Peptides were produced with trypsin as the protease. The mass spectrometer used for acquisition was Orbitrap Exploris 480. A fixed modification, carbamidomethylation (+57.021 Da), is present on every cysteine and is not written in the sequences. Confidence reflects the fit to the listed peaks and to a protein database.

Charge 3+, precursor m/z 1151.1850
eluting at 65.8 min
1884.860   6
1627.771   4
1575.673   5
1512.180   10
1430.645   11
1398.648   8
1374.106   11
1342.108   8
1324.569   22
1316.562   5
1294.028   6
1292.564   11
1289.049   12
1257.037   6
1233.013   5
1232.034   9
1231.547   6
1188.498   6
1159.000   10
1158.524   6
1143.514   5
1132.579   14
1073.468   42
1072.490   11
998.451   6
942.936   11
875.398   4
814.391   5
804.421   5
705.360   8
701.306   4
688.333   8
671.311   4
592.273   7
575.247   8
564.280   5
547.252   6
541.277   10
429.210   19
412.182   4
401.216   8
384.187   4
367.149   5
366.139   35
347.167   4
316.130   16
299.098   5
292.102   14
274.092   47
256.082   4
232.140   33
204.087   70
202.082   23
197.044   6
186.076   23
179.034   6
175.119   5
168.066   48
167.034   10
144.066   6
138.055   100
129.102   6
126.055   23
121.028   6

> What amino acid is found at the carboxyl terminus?
Arginine (R)

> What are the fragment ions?
175.119  y(1) +R
232.140  y(2) +G
347.167  y(3) +D
541.277  y(5) +PP
701.306  y(6) +C
1073.468  y(10)
1188.498  y(11) +D
1627.771  y(15)
814.391  y(15)^2
1884.860  y(17) +PC
942.936  y(17)^2
1072.490  y(19)^2 +MQ
1158.524  y(21)^2 +GD
1232.034  y(22)^2 +M[+15.9949]
1289.049  y(23)^2 +N
1324.569  y(24)^2 +A
1374.106  y(25)^2 +V
1430.645  y(26)^2 +L
1512.180  y(27)^2 +Y
202.082  b(2) +SN
316.130  b(3) +N
429.210  b(4) +L
592.273  b(5) +Y
705.360  b(6) +L
804.421  b(7) +V
998.451  y(18)-NH3^2
1292.564  y(24)-CH4SO^2
1342.108  y(25)-CH4SO^2
1398.648  y(26)-CH4SO^2
299.098  b(3)-NH3
412.182  b(4)-NH3
575.247  b(5)-NH3
688.333  b(6)-NH3
401.216  a(4)
564.280  a(5)

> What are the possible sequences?
- SNNLYLVANM[+15.9949]GDMQPCPLKTDPTSSCPPDGR: probable

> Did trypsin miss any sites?
1 (after K19).

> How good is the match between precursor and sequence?
A theoretical m/z of 1151.1844 puts the error at +0.6 ppm.

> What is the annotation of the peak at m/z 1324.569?
m/z 1324.569 is due to y(24)^2, that is, the last 24 residues (ANMGDMQPCPLKTDPTSSCPPDGR), charge 2+.

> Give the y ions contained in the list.
y1, y2, y3, y5, y6, y10, y11, y15, y17, y19, y21, y22, y23, y24, y25, y26 and y27.